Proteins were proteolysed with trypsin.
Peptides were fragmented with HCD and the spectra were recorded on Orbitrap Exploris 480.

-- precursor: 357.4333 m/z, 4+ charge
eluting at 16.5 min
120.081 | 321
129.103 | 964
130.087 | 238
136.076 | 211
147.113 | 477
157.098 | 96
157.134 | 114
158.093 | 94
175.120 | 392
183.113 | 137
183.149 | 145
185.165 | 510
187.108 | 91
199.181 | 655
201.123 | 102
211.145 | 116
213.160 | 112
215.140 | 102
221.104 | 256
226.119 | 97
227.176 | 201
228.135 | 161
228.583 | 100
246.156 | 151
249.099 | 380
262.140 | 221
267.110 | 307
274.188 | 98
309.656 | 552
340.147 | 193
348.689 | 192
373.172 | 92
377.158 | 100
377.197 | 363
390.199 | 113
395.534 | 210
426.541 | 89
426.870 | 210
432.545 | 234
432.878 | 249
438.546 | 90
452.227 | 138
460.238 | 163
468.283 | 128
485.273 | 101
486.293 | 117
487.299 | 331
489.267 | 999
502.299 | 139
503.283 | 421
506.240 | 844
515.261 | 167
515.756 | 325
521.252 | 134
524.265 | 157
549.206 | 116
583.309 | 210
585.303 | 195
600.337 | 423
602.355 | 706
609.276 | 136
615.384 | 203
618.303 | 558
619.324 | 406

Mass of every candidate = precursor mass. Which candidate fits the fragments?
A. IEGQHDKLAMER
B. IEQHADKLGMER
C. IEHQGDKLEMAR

Candidate C. Totals of matched b and y ions: 5 for A, 4 for B and 9 for C.

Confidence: high, 99%
Matched peaks: 158.093 is y1-NH3, 175.120 is y1, 215.140 is a2, 246.156 is y2, 377.197 is y3, 395.534 is y10^3, 438.546 is y11^3, 460.238 is y8^2, 506.240 is y4, 515.261 is y9-H2O^2, 515.756 is y9-NH3^2, 524.265 is y9^2, 619.324 is y5